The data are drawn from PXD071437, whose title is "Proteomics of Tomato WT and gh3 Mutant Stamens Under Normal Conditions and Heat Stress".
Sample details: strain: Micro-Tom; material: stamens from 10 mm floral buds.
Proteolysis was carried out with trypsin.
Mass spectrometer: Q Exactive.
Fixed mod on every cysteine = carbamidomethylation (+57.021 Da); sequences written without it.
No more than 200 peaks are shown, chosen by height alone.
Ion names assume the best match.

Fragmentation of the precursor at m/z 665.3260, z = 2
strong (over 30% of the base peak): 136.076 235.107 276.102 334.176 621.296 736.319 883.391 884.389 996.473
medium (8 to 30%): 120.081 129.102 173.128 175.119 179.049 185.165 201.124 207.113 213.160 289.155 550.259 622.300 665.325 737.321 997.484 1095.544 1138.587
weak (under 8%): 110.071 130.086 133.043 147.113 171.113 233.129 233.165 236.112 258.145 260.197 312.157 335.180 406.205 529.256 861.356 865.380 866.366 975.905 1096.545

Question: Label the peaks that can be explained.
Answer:
imm F 120.081
imm Y 136.076
internal AV 171.113
y1 175.119
internal VI-CO 185.165
a2 207.113
internal VI 213.160
b2 235.107
b2 13C 236.112
b3 334.176
b3 13C 335.180
y4 406.205
y6 550.259
y7 621.296
y7 13C 622.300
prec 2+ 665.325
y8 736.319
y8 13C 737.321
y9-H2O 865.380
y9-NH3 866.366
y9 883.391
y9 13C 884.389
y10 996.473
y10 13C 997.484
y11 1095.544
y11 13C 1096.545

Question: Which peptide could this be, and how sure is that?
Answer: YAVIFDAGSSGSR
Estimated confidence: confident, 99%